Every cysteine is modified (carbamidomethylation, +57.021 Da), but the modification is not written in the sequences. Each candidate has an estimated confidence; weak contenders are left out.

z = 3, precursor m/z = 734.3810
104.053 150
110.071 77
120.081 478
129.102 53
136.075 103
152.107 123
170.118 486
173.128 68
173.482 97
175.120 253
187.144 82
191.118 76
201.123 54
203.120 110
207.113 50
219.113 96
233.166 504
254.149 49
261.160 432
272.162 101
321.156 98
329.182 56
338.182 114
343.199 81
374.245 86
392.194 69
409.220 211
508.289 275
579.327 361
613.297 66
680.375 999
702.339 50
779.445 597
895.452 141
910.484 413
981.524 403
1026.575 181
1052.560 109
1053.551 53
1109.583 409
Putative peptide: FLLSESGSGK(hib)GAAMVTAVAYR
Assignment confidence: fairly confident
Theoretical neutral mass: 2200.1198 Da
Cleavages seen: 13 of 20
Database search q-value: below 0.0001
Protein match: Hexokinase-1 (Hk1, P17710)
Species: Mus musculus
Fragment matches: y6 at 680.38, y7 at 779.45, a2 at 233.17, imm. F at 120.08, b2 at 261.16, y8 at 910.48, y11 at 1109.58, y9 at 981.52, y5 at 579.33, y4 at 508.29, y1 at 175.12, y3 at 409.22, imm. M at 104.05, y2 at 338.18, y10 at 1052.56, imm. Y at 136.08, int. GK(hib) at 272.16, y2-17 at 321.16, b3 at 374.25, int. K(hib)GA at 343.20, y3-17 at 392.19, int. LS-28 at 173.13, int. GK(hib)G at 329.18, int. LS at 201.12

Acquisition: The origin of the sample is Mus musculus. Brain tissue lysed in 8 M urea, reduced, alkylated, trypsin digested; lactylpeptides enriched with pan anti-lactyllysine antibody beads; nanoLC (EASY-nLC 1000, 15 cm C18) on Q Exactive Plus, DDA top 12. Cleavage enzyme: trypsin. Instrument and fragmentation method: Q Exactive Plus, HCD.